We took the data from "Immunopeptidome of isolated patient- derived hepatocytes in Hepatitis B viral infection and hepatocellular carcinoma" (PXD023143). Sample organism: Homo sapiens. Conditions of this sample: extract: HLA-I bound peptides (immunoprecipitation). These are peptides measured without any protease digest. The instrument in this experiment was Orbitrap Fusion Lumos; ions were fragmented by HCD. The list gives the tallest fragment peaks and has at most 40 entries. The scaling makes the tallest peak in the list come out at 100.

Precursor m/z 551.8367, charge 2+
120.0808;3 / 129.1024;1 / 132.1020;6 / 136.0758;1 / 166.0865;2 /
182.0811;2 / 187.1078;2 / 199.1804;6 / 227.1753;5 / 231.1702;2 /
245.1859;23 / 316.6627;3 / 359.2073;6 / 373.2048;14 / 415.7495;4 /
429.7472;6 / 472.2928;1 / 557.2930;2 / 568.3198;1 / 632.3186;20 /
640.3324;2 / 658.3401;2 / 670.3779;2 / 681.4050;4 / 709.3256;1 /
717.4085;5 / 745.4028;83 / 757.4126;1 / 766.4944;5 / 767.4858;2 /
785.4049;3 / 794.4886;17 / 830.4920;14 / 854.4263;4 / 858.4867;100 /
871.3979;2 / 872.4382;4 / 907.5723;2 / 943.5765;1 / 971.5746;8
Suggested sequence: M[Oxidation]RSLGALLLL, good, 90%
Formula: C49H91N13O13S; Share of listed intensity explained: 84%; Cleavages seen: 4 of 9; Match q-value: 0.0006; Protein match: Protein AMBP (AMBP, P02760); Measured neutral mass: 1101.659 Da; Residues whose order the peaks leave open: M1-A6
Fragment assignments: y1 132.1020; y2-H2O 227.1753; y2 245.1859; b6++ 316.6627; b7++ 373.2048; b8++ 429.7472; b6-CH4SO 568.3198; b6 632.3186; b7-CH4SO 681.4050; a7 717.4085; b7 745.4028; b8-CH4SO 794.4886; a8 830.4920; b8 858.4867; b9-CH4SO 907.5723; a9 943.5765; b9 971.5746